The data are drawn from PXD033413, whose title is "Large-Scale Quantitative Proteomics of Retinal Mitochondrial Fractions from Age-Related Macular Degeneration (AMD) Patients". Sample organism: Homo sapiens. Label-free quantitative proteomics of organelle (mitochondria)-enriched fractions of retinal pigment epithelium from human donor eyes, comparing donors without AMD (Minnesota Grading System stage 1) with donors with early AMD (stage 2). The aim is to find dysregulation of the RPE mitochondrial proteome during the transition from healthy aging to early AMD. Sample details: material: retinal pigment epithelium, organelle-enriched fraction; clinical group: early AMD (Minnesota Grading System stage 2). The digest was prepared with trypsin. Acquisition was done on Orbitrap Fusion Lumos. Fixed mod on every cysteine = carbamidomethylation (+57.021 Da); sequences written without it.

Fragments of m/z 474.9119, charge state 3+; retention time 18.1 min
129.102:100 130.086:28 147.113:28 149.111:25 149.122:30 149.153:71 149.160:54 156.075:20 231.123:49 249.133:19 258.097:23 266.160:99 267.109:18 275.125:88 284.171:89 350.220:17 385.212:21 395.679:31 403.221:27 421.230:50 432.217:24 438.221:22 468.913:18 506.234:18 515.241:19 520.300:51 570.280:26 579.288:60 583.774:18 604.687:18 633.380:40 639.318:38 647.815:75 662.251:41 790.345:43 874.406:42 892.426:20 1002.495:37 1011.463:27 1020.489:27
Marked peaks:
  147.113 y1 +K
  284.171 y2 +H
  421.230 y3 +H
  520.300 y4 +V
  633.380 y5 +I
  579.288 y9^2
  647.815 y10^2 +H
  432.217 y10^3
  266.160 b2 +KH
  403.221 b3 +H
  790.345 b6 +EEE
  395.679 b6^2
  1002.495 b8 +IV
  570.280 b9^2 +H
  129.102 y1-H2O
  130.086 y1-NH3
  249.133 b2-NH3
  385.212 b3-H2O
  515.241 b4-NH3
  468.913 precursor-H2O^3
  267.109 internal-HE
  275.125 internal-HH
  350.220 internal-IVH
Candidates:
* KHHEEEIVHHK - confident
Monoisotopic mass: 1421.7164 Da
Intensity explained: 65%
Source protein: ATPase inhibitor, mitochondrial (ATP5IF1, Q9UII2)
Observed mass: 1421.714 Da